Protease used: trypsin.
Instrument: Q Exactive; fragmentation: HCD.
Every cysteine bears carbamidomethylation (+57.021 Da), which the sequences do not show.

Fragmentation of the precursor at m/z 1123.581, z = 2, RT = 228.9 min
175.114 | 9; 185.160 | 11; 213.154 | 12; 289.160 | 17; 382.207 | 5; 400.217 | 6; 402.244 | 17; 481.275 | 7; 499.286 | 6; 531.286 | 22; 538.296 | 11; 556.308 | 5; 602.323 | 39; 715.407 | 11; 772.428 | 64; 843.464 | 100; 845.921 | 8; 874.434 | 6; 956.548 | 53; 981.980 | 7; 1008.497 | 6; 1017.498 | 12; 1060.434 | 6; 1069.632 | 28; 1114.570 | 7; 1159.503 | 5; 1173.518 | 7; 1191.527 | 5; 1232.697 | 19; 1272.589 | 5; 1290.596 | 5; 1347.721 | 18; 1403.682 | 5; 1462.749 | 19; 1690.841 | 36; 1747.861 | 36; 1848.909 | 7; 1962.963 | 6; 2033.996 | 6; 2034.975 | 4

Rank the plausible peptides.
LVAGGTGPMDDYLIAGLAEINR (prob. 0.99)

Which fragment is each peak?
289.160 is y2, 402.244 is y3, 481.275 is b6-H2O, 499.286 is b6, 531.286 is y4, 538.296 is b7-H2O, 556.308 is b7, 602.323 is y5, 715.407 is y6, 772.428 is y7, 843.464 is y8, 845.921 is y15(2+), 874.434 is y16(2+), 956.548 is y9, 981.980 is y19(2+), 1008.497 is y20-H2O(2+), 1017.498 is y20(2+), 1069.632 is y10, 1114.570 is prec-H2O(2+), 1159.503 is b12-H2O, 1232.697 is y11, 1272.589 is b13-H2O, 1290.596 is b13, 1347.721 is y12, 1403.682 is b14, 1462.749 is y13, 1690.841 is y15, 1747.861 is y16, 1848.909 is y17, 1962.963 is y19, 2033.996 is y20

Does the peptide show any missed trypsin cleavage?
None.

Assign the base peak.
m/z 843.464 = y8; the last 8 residues (AGLAEINR), charge 1+.

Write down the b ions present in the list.
b6, b7, b13 and b14.

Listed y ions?
y2, y3, y4, y5, y6, y7, y8, y9, y10, y11, y12, y13, y15, y16, y17, y19 and y20.